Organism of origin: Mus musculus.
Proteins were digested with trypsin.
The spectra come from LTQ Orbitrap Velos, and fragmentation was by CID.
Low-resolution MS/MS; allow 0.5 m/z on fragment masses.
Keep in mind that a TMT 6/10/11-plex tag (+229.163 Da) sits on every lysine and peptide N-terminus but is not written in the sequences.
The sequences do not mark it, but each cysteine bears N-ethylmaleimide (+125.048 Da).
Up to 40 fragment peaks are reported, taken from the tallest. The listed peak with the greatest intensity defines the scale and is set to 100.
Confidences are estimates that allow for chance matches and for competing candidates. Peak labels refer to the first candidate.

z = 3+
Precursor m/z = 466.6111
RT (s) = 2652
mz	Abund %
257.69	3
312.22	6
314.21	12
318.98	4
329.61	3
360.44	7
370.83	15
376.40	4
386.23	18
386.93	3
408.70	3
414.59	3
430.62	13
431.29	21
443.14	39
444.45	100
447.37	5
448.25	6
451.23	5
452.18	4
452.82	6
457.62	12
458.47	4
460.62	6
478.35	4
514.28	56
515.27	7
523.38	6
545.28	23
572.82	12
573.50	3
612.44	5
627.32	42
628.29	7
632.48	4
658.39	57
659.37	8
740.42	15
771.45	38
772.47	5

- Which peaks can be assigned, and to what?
  312.22 (y_2 +HR), 443.14 (y_3 +M), 514.28 (y_4 +A), 627.32 (y_5 +L), 314.21 (y_5++), 740.42 (y_6 +I), 370.83 (y_6++), 545.28 (b_3 +SDI), 658.39 (b_4 +I), 771.45 (b_5 +I), 386.23 (b_5++), 478.35 (b_7++ +LA), 612.44 (b_9++ +MH), 515.27 (y_4 13C), 628.29 (y_5 13C), 659.37 (b_4 13C), 772.47 (b_5 13C)

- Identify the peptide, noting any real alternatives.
  SDIIILAMHR
Confidence: 99%

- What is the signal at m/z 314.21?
  The ion at m/z 314.21 is y_5++, corresponding to the last 5 residues (LAMHR), charge 2+.

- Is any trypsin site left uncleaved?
  Count: 0.